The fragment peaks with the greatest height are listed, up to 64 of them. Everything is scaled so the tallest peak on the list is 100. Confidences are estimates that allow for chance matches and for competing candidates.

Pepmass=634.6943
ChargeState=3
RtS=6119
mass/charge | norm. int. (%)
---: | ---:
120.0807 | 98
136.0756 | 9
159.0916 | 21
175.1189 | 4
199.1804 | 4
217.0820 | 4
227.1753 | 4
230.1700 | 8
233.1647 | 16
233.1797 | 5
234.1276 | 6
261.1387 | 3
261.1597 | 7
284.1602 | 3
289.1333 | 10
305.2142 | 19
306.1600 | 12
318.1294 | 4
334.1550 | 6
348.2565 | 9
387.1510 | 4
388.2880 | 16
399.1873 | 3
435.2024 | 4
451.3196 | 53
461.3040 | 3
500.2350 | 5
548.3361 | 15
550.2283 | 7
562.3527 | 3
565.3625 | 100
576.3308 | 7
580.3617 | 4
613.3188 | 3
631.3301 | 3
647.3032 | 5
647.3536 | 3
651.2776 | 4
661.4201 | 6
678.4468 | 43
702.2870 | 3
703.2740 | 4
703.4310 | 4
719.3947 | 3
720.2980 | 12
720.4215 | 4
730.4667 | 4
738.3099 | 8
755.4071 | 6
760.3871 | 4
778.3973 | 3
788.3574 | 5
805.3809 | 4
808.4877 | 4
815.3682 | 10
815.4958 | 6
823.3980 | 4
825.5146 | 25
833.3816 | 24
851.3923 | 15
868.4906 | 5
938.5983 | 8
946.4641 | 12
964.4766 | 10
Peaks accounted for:
451.3196 → y1+
565.3625 → y2+
678.4468 → y3+
825.5146 → y4+
938.5983 → y5+
334.1550 → b2+
435.2024 → b3+
550.2283 → b4+
651.2776 → b5+
738.3099 → b6+
851.3923 → b7+
964.4766 → b8+
548.3361 → y2-NH3+
661.4201 → y3-NH3+
808.4877 → y4-NH3+
720.2980 → b6-H2O+
833.3816 → b7-H2O+
946.4641 → b8-H2O+
306.1600 → a2+
823.3980 → a7+
199.1804 → int II-CO
217.0820 → int TD
227.1753 → int II
233.1647 → int LF-CO
261.1597 → int LF
318.1294 → int TDT
120.0807 → immonium F
159.0916 → immonium W
305.2142 → cleaved tag
Possible identities:
#1 WFTDTSIILFLNK[+304.2071] (confidence 99%)
Chemical formula: C86[13C]7H141N17[15N]2O23; Calculated mass: 1901.0623 Da; Precursor error: -0.7 ppm; Matched intensity: 75%; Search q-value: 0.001; Precursor neutral mass: 1901.061 Da

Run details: The sample analysed here came from Rattus norvegicus. Recorded for this sample: material: hippocampus; time: aged (70 weeks old at start); tmt mix: ethanol gavage and water gavage rats; fraction: 18. Protease: trypsin. The instrument used was Q Exactive HF.